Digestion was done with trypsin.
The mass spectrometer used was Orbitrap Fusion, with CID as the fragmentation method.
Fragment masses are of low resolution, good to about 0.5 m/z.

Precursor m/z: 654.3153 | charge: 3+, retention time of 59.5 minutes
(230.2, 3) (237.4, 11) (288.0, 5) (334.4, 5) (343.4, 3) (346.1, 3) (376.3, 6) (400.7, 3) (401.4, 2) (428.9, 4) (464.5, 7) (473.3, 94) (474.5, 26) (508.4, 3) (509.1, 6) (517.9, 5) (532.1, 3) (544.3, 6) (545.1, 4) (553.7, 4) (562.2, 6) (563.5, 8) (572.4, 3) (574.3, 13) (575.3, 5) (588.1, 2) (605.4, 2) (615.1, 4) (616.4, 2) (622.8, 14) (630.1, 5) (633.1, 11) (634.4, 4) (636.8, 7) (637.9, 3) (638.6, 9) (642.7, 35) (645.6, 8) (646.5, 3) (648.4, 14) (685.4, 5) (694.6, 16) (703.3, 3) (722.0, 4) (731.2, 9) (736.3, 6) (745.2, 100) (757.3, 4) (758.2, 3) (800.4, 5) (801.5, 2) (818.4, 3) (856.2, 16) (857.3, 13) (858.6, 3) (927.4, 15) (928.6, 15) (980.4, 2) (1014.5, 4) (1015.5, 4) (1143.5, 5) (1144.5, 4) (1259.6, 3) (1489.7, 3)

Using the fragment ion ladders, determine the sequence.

In neutral form, the 3+ precursor at m/z 654.3153 has a mass of 1959.924 Da.

y series, C-terminal end first, starting from the mass of water plus a proton (19.018):
y1 376.3: +357.3 = K(+229.16)
y2 473.3: +97.0 = P
y3 574.3: +101.0 = T
y4 703.3: +129.0 = E
y5 818.4: +115.1 = D
Remaining mass between the last y ion and MH+: 1142.5 = a stretch of undetermined residues

Reading from the N-terminal end, the b series starts at a proton (1.007):
b? 757.3: +756.3 = a stretch of undetermined residues
b? 856.2: +98.9 = V
b? 927.4: +71.2 = A
b? 1014.5: +87.1 = S
b? 1143.5: +129.0 = E

Combined: {756.3}VASEDETPK[TMT6plex]. These steps give only the mass of each gap.

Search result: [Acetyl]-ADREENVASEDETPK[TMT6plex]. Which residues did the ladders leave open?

Gap 756.3 -> [Acetyl]-ADREEN (756.304)
The peptide's calculated mass is 1959.922 Da.

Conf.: very high
What each peak is:
  376.3 y1+
  473.3 y2+
  237.4 y2++
  574.3 y3+
  703.3 y4+
  818.4 y5+
  517.9 y7++
  757.3 b6+
  856.2 b7+
  428.9 b7++
  927.4 b8+
  1014.5 b9+
  1143.5 b10+
  694.6 b12++
  745.2 b13++
  800.4 y5-H2O+
  544.3 y8-H2O++
  648.4 p-H2O+++
  474.5 y2+ isotope
  575.3 y3+ isotope
  758.2 b6+ isotope
  1144.5 b10+ isotope